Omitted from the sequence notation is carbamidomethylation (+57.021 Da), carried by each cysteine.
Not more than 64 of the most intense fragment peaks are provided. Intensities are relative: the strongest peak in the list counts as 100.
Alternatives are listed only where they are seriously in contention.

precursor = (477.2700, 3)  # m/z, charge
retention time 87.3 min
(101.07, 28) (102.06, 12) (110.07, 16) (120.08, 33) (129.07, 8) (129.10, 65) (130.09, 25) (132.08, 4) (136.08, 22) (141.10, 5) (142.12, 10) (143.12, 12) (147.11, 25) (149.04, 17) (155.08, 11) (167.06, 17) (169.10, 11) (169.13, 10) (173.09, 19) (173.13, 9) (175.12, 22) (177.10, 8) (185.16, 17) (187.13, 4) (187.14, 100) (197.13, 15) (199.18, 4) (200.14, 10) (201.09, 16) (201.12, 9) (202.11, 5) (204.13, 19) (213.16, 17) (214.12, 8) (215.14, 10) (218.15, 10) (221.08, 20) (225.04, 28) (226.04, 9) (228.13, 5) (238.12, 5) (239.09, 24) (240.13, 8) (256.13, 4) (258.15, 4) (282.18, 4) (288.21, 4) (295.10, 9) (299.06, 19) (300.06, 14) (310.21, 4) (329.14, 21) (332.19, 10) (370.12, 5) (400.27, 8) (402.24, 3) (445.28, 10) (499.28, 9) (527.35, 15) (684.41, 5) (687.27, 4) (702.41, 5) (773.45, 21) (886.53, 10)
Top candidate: TIAEQ[+0.9840]LAEKINAK (likely); else TIAEQLAEKINAK via the M+1 peak (unlikely)
The extra dalton could be deamidation or an isotope peak.
Protein: Probable ATP-dependent RNA helicase DDX46 (DDX46, Q7L014)
Residues: 895-907
Precursor neutral mass: 1428.788 Da
Annotation (top candidate): 102.06: imm(E) | 129.10: y1-18 | 130.09: y1-17 | 147.11: y1 | 187.14: a2 | 197.13: b2-18 | 200.14: y2-18 | 201.12: y2-17 | 215.14: b2 | 218.15: y2 | 332.19: y3 | 445.28: y4 | 499.28: y9-18(2+) | 684.41: y6-18 | 702.41: y6 | 773.45: y7 | 886.53: y8

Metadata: Source organism: Homo sapiens. Sample details: material: fibroblast cells; treatment: interleukin 1-beta; extract: nuclear protein fraction; method: data-dependent LC-MS/MS, Q Exactive, label-free. Protease for the digest: trypsin. Tandem mass spectra were obtained by HCD.